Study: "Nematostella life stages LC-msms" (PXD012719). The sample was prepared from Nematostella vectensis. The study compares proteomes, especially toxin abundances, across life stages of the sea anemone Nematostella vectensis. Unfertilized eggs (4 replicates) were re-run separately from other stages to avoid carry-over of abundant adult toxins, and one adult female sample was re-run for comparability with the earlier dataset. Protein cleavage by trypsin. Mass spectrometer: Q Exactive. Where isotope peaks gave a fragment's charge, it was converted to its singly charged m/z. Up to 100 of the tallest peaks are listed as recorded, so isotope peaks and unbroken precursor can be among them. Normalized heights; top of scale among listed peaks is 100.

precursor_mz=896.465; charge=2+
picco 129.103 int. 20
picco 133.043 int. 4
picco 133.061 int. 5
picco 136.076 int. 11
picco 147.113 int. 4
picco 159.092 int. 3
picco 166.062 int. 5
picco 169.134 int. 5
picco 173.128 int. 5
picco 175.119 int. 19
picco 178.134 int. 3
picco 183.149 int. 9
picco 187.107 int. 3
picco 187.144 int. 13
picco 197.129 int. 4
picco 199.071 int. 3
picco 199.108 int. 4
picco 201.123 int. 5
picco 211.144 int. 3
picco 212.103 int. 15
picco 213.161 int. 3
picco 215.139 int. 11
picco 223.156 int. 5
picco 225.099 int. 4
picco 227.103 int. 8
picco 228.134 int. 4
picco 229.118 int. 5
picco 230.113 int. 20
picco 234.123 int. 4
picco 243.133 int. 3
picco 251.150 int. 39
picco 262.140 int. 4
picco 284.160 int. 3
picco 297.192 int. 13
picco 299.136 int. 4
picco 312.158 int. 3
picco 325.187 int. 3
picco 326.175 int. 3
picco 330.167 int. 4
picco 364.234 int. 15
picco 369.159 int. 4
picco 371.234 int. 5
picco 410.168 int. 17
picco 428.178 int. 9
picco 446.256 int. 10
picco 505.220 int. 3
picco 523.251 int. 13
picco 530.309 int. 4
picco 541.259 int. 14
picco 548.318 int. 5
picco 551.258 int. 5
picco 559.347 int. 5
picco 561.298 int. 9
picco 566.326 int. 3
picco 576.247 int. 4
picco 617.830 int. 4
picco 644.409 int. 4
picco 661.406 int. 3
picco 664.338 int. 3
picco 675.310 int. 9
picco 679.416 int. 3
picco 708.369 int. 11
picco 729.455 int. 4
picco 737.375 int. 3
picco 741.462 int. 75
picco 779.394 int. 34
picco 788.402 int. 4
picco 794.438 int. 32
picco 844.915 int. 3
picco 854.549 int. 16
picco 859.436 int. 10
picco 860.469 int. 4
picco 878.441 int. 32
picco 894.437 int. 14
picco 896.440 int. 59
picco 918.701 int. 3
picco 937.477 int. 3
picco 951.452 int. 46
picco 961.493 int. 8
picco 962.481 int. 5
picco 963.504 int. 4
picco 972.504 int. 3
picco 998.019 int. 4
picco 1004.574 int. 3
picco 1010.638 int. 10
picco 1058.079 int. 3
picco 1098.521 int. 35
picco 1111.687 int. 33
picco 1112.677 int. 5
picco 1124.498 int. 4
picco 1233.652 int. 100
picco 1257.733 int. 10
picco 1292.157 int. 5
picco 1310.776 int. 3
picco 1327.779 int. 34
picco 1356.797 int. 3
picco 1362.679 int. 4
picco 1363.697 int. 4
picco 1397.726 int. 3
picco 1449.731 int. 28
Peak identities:
y1-H2O	129.103
y1	147.113
b3-H2O	212.103
b3	230.113
y2	262.140
internal LSE-H2O	312.158
b4-H2O	325.187
internal LSE	330.167
y4	446.256
b6-H2O	541.259
y5	559.347
internal PFEMA	576.247
y7	729.455
y9-NH3	972.504
y11	1233.652
y12	1362.679
y13	1449.731
Likeliest peptide: AGTLSEPFEMAVLAIDK (0.99)
Mods: none; Chemical formula: C80H130N18O26S; Monoisotopic mass: 1790.9124 Da; Share of listed intensity explained: 22%; From protein: Uncharacterized protein (NEMVEDRAFT_v1g169148, A7SD31); Location: 242-258; Precursor neutral mass: 1790.915 Da; Residues the ladder does not order: A1-T3, P7-M10, A11-V12, A14-I15